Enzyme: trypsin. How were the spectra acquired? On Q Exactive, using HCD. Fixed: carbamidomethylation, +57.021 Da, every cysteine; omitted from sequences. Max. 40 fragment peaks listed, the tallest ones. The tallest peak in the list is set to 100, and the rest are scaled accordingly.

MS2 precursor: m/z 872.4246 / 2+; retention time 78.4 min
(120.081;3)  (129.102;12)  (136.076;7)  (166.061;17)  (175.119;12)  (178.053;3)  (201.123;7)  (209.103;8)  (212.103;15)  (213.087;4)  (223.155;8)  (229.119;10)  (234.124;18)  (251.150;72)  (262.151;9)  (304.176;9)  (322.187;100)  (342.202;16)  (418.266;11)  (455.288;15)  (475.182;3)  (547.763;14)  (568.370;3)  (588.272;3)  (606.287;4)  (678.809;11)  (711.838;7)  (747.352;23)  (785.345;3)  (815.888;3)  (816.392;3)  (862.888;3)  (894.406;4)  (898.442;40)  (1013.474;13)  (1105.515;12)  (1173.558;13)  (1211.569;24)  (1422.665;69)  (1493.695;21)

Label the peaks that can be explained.
175.119  y1
898.442  y7
1013.474  y8
1211.569  y10
606.287  y10²⁺
1493.695  y13
747.352  y13²⁺
815.888  y14²⁺
251.150  b2
322.187  b3
1422.665  b13
711.838  b13²⁺
304.176  b3-H2O
223.155  a2
209.103  internal HA
212.103  internal PN
120.081  imm F
136.076  imm Y
816.392  y14²⁺ iso1

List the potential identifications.
  IHAPNPTDGYNEIFR (99%)

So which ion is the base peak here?
What appears at m/z 322.187 is b3, namely the first 3 residues (IHA), charge 1+.

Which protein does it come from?
Uncharacterized protein (NEMVEDRAFT_v1g243058, A7S5T2), residues 182 to 196.

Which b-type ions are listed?
b2, b3 and b13.